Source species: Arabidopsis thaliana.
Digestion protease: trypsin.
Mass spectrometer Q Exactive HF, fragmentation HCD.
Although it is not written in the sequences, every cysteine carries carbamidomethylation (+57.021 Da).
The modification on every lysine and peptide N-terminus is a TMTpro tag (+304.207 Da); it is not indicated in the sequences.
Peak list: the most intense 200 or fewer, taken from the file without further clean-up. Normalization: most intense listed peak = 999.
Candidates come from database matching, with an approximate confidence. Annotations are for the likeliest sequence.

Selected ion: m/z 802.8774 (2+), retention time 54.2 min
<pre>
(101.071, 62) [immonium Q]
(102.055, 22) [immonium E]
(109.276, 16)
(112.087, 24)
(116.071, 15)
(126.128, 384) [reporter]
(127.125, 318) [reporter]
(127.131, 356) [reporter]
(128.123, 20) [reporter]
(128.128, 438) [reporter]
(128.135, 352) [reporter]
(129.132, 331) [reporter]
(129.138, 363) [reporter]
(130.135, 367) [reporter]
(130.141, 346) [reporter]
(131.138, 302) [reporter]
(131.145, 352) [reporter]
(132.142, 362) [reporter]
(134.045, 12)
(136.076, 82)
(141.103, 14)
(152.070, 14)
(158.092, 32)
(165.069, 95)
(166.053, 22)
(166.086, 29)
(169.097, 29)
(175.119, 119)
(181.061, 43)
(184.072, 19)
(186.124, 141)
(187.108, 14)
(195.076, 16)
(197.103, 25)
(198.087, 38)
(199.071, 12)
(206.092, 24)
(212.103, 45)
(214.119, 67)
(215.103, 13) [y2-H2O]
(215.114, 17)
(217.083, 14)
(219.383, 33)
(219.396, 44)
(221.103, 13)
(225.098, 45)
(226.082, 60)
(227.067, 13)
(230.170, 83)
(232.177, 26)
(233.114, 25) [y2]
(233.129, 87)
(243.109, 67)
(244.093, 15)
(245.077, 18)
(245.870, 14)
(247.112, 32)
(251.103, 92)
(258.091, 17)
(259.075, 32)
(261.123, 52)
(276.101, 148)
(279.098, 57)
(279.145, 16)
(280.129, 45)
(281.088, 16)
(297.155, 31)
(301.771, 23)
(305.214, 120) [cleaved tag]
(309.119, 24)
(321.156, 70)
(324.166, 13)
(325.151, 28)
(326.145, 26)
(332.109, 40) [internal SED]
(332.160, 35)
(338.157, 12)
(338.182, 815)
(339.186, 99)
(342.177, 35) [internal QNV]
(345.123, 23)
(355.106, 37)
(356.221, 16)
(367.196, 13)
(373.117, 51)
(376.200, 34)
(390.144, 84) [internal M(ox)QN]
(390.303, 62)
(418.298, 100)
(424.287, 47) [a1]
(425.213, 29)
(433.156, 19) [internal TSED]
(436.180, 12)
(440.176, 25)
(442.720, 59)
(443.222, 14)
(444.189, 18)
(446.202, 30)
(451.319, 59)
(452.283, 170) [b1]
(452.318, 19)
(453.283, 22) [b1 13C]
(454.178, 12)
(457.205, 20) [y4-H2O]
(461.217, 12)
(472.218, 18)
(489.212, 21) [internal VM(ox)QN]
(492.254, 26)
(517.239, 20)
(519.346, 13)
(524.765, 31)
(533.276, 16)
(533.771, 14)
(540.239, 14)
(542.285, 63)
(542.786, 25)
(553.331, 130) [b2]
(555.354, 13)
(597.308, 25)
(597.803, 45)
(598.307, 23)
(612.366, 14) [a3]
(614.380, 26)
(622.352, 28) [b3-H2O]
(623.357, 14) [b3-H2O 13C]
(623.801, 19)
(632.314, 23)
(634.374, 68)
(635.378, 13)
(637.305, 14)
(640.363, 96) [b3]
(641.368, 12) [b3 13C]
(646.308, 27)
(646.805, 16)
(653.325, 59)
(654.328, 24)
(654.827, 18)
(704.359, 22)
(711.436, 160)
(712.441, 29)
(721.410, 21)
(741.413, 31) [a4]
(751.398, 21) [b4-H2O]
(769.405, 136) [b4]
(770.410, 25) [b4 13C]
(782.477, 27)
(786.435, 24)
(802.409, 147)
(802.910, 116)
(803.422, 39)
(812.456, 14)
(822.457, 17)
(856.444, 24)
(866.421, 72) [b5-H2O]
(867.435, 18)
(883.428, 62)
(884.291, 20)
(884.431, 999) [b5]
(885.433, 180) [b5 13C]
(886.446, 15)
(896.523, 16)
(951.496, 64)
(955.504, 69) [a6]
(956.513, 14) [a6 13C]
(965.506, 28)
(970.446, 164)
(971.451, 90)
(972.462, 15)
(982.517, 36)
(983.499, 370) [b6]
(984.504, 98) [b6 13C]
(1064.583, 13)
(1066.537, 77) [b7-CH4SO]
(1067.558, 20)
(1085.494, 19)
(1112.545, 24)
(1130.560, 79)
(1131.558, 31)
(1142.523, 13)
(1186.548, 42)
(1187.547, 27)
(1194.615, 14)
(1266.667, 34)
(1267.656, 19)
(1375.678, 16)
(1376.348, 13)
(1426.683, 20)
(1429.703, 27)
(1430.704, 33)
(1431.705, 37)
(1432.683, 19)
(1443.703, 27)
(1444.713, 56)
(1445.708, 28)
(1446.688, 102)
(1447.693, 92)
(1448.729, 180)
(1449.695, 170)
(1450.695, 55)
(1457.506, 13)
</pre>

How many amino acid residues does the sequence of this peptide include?
11 residues long.

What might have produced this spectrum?
1. FTSEDVM(ox)QNVD	0.99

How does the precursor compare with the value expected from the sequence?
The calculated value is m/z 802.8753, and the resulting error is +2.6 ppm.

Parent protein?
Large ribosomal subunit protein uL24z (RPL26A, P51414), residues 136 to 146.

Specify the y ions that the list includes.
y2.

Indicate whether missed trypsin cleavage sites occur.
No missed sites.